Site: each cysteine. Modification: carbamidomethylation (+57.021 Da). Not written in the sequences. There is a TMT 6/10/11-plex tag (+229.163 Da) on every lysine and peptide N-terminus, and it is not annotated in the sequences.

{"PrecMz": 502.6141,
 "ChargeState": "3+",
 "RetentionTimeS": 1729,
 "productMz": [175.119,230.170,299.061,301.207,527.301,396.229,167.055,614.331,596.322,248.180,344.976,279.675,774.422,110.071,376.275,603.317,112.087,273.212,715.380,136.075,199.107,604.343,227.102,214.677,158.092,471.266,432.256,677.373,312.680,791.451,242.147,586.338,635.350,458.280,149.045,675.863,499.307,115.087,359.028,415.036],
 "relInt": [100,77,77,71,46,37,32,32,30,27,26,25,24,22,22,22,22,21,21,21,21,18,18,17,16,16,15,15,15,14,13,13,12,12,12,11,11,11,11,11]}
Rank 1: APESTPTVYRR (0.99)
Monoisotopic mass: 1504.8201 Da
Precursor error: +0.3 ppm
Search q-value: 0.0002
Neutral mass: 1504.820 Da
Stretches of unproven order: P2-E3, P6-R10
Assigned peaks:
- immonium R-NH3, 112.087
- immonium Y, 136.075
- y1-NH3, 158.092
- y1, 175.119
- internal TP, 199.107
- internal PE, 227.102
- cleaved tag, 230.170
- a1, 273.212
- b1, 301.207
- y6++, 396.229
- a3, 499.307
- b3, 527.301
- a4, 586.338
- b4-H2O, 596.322
- y10++, 603.317
- b4, 614.331
- y5-NH3, 677.373
- b5, 715.380
- y6-NH3, 774.422
- y6, 791.451

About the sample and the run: Digestion protease: trypsin.